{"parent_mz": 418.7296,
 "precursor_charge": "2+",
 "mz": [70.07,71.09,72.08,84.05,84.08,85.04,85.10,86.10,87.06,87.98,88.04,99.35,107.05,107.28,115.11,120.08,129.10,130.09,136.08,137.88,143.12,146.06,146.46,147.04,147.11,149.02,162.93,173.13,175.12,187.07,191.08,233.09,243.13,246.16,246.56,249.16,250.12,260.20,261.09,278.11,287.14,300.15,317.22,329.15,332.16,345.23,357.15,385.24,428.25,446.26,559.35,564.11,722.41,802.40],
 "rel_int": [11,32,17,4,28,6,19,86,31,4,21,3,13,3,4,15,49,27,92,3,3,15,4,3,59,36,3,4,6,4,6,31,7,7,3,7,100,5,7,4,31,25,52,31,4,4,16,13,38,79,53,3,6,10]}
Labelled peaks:
immonium E-H2O: 84.05
immonium K-NH3: 84.08
immonium L/I: 86.10
a1: 87.06
y1-H2O: 129.10
y1-NH3: 130.09
immonium Y: 136.08
y1: 147.11
int EG: 187.07
int IE: 243.13
a2: 250.12
y2: 260.20
b2-NH3: 261.09
b2: 278.11
int IEG: 300.15
y3: 317.22
y4-H2O: 428.25
y4: 446.26
y5: 559.35
y6: 722.41
Candidates:
1. NYIEGIK (confidence 98%)
Modifications: none
Monoisotopic mass: 835.4440 Da
Matched intensity: 66%
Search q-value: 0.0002
Precursor neutral mass: 835.445 Da
Order taken from the database: none

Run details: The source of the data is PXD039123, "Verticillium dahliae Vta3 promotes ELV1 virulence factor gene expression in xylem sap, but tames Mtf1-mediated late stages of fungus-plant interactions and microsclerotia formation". The sample originates from Verticillium dahliae JR2. Experimental condition: strain: JR2; material: mycelium; medium: potato dextrose medium; time: 5 days growth; extract: GFP-Trap pull-down eluate. Proteins were digested with trypsin. Mass spectrometer used: Q Exactive HF. These are deconvoluted peaks, so an ion of higher charge, the precursor included, can appear at its 1+ m/z.